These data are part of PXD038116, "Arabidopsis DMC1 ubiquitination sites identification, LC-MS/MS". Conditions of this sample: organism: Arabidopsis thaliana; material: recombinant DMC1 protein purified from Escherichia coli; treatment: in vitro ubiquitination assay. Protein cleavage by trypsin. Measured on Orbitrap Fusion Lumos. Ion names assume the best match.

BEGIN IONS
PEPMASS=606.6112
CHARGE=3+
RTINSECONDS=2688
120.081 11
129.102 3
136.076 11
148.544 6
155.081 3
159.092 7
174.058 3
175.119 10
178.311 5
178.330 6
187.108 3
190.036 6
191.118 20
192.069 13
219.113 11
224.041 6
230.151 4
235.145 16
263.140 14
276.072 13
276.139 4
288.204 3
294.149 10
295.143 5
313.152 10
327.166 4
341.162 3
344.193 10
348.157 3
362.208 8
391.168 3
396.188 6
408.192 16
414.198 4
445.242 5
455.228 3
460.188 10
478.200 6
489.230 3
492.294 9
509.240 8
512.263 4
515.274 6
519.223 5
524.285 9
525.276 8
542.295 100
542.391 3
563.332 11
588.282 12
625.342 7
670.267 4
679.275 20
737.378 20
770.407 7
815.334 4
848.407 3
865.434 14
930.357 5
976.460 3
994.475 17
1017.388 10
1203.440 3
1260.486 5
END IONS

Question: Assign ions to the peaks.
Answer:
| m/z | ion |
|---|---|
| 175.119 | y1 +R |
| 815.334 | y7 |
| 930.357 | y8 +D |
| 1017.388 | y9 +S |
| 1260.486 | y11 +GW |
| 679.275 | y12²⁺ +P |
| 263.140 | b2 +YV |
| 362.208 | b3 +V |
| 670.267 | y12-H2O²⁺ |
| 344.193 | b3-H2O |
| 235.145 | a2 |
| 341.162 | internal-PGW |
| 136.076 | Imm-Y |
| 159.092 | Imm-W |

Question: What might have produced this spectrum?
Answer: YVVVPGWSDDDDSAHR (prob. 0.99)

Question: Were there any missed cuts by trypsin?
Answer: None.

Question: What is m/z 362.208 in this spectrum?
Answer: The peak at m/z 362.208 is the ion b3, which here means the first 3 residues (YVV), charge 1+.